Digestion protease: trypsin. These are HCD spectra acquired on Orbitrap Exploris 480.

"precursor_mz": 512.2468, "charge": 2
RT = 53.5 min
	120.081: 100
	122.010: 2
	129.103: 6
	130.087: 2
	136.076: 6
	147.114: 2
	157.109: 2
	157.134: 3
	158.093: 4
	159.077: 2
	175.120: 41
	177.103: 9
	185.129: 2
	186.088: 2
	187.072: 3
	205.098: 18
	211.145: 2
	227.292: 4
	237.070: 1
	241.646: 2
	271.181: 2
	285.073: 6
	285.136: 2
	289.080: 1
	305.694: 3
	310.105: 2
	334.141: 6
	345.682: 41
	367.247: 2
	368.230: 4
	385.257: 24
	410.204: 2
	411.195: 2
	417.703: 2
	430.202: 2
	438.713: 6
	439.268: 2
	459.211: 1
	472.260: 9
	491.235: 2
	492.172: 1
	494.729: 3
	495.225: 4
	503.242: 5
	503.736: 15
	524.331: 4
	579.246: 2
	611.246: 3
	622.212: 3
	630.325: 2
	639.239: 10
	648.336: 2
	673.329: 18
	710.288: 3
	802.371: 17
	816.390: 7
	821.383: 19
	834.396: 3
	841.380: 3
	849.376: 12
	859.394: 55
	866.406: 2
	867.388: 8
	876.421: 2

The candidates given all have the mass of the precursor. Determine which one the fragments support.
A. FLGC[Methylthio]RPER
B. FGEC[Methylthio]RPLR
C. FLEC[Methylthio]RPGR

Result: B, FGEC[Methylthio]RPLR.

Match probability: 99%
Identified fragments:
- 175.120: y1
- 385.257: y3
- 271.181: y4²⁺
- 345.682: y5²⁺
- 410.204: y6²⁺
- 876.421: y7
- 438.713: y7²⁺
- 205.098: b2
- 334.141: b3
- 639.239: b5
- 849.376: b7
- 157.109: y1-H2O
- 158.093: y1-NH3
- 367.247: y3-H2O
- 368.230: y3-NH3
- 524.331: y4-NH3
- 673.329: y5-NH3
- 802.371: y6-NH3
- 859.394: y7-NH3
- 430.202: y7-NH3²⁺
- 622.212: b5-NH3
- 177.103: a2
- 611.246: a5
- 821.383: a7
- 503.242: p-H2O²⁺
- 503.736: p-NH3²⁺
- 159.077: internal GE-CO
- 187.072: internal GE
- 211.145: internal PL
- 492.172: internal GEC[Methylthio]R
- 120.081: immonium F